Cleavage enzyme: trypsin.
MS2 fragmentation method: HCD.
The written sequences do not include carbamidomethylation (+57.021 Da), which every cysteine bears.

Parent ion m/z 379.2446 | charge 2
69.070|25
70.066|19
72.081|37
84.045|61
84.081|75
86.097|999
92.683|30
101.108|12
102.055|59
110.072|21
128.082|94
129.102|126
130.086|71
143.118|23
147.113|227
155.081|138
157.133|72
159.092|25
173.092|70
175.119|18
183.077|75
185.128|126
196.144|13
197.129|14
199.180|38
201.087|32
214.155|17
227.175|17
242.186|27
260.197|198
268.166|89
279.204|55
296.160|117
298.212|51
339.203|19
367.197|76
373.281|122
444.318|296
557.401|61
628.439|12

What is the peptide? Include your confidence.
EAIALLK
Certainty: 0.99

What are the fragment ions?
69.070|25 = ?
70.066|19 = ?
72.081|37 = ?
84.045|61 = immonium E-H2O
84.081|75 = immonium K-NH3
86.097|999 = immonium L/I
92.683|30 = ?
101.108|12 = immonium K
102.055|59 = a1
110.072|21 = ?
128.082|94 = ?
129.102|126 = y1-H2O
130.086|71 = y1-NH3
143.118|23 = ?
147.113|227 = y1
155.081|138 = ?
157.133|72 = int AI-CO
159.092|25 = ?
173.092|70 = a2
175.119|18 = ?
183.077|75 = b2-H2O
185.128|126 = int AI
196.144|13 = ?
197.129|14 = ?
199.180|38 = int LL-CO
201.087|32 = b2
214.155|17 = ?
227.175|17 = int LL
242.186|27 = y2-H2O
260.197|198 = y2
268.166|89 = ?
279.204|55 = y5 2+
296.160|117 = b3-H2O
298.212|51 = int IAL
339.203|19 = ?
367.197|76 = b4-H2O
373.281|122 = y3
444.318|296 = y4
557.401|61 = y5
628.439|12 = y6

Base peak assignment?
The ion immonium L/I accounts for m/z 86.097: the immonium ion of leucine or isoleucine.